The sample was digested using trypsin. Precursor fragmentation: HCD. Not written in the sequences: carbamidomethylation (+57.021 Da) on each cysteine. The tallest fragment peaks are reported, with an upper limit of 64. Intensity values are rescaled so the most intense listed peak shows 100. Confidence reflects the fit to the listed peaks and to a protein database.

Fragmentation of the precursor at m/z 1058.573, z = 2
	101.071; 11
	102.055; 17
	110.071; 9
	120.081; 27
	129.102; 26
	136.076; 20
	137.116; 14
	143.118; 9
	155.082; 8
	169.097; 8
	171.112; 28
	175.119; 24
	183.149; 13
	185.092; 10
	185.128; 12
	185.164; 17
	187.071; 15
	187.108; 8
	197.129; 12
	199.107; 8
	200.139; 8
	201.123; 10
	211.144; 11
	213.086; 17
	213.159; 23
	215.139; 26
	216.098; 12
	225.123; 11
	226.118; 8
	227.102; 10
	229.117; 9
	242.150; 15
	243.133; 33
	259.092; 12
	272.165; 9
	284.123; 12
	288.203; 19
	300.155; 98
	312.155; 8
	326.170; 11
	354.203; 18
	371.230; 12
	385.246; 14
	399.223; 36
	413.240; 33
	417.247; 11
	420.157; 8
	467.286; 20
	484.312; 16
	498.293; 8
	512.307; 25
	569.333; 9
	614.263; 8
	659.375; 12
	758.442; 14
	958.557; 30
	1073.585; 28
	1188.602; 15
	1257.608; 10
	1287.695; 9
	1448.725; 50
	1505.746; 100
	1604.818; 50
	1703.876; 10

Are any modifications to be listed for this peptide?
Yes, this peptide carries deamidation on N11.

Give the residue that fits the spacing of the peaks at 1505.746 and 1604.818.
Gap of 99.072 observed, consistent with residue mass 99.068 for valine (V).

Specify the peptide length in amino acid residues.
Residues: 19.

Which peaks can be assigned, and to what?
m/z 175.119: y1 +R
m/z 288.203: y2 +L
m/z 417.247: y3 +E
m/z 659.375: y5 +LE
m/z 758.442: y6 +V
m/z 958.557: y8 +TV
m/z 1073.585: y9 +N[Deamidated]
m/z 1188.602: y10 +D
m/z 1448.725: y12 +PY
m/z 1505.746: y13 +G
m/z 1604.818: y14 +V
m/z 1703.876: y15 +V
m/z 171.112: b2 +LG
m/z 300.155: b3 +E
m/z 413.240: b4 +L
m/z 512.307: b5 +V
m/z 143.118: a2
m/z 385.246: a4
m/z 484.312: a5
m/z 155.082: int GP
m/z 185.164: int LV-CO
m/z 187.071: int GE
m/z 201.123: int TV
m/z 213.159: int LV
m/z 215.139: int EL-CO
m/z 225.123: int EL-H2O
m/z 243.133: int EL
m/z 259.092: int EE
m/z 399.223: int GELV
m/z 102.055: immonium E
m/z 136.076: immonium Y

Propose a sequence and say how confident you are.
LGELVVGPYDN[Deamidated]TVVLEELR [99%]

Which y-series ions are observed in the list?
y1, y2, y3, y5, y6, y8, y9, y10, y12, y13, y14 and y15.